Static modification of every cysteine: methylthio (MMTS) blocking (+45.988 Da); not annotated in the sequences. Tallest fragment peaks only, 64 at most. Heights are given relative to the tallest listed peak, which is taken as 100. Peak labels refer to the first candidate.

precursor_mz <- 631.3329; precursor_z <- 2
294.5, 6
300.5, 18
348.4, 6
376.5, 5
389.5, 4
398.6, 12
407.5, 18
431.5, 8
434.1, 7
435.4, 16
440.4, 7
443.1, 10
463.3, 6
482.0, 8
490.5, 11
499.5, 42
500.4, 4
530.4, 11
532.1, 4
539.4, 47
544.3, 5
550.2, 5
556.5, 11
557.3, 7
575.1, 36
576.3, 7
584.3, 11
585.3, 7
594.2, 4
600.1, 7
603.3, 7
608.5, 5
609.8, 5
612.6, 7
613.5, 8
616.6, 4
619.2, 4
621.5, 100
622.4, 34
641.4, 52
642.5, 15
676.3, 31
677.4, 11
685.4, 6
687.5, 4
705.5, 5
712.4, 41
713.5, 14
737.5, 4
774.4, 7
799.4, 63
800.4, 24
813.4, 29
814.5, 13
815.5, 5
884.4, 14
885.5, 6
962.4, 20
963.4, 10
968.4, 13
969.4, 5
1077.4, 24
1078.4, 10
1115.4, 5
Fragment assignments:
544.3 → y4
641.4 → y5 +P
712.4 → y6 +A
799.4 → y7 +S
962.4 → y8 +Y
1077.4 → y9 +D
539.4 → y9++
575.1 → y10++ +A
463.3 → b4
550.2 → b5 +S
621.5 → b6 +A
968.4 → b9 +PLH
1115.4 → b10 +F
530.4 → y9-H2O++
532.1 → b5-H2O
603.3 → b6-H2O
813.4 → b8-H2O
435.4 → a4
642.5 → y5 M+1
713.5 → y6 M+1
800.4 → y7 M+1
814.5 → b8-H2O M+1
963.4 → y8 M+1
969.4 → b9 M+1
1078.4 → y9 M+1
Top hit: LADYSAPLHFK (high)
Chemical formula: C60H88N14O16
Error: +0.8 ppm
Bond coverage: 9 of 10

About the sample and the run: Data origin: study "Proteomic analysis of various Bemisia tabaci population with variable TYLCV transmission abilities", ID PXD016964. The origin of the sample is Bemisia tabaci. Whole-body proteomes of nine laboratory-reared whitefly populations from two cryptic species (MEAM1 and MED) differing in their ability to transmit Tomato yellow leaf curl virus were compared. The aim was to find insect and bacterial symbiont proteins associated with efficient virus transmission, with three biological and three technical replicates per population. Cleavage enzyme: trypsin. Which instrument? LTQ Orbitrap Velos. Fragment tolerance: 0.5 m/z.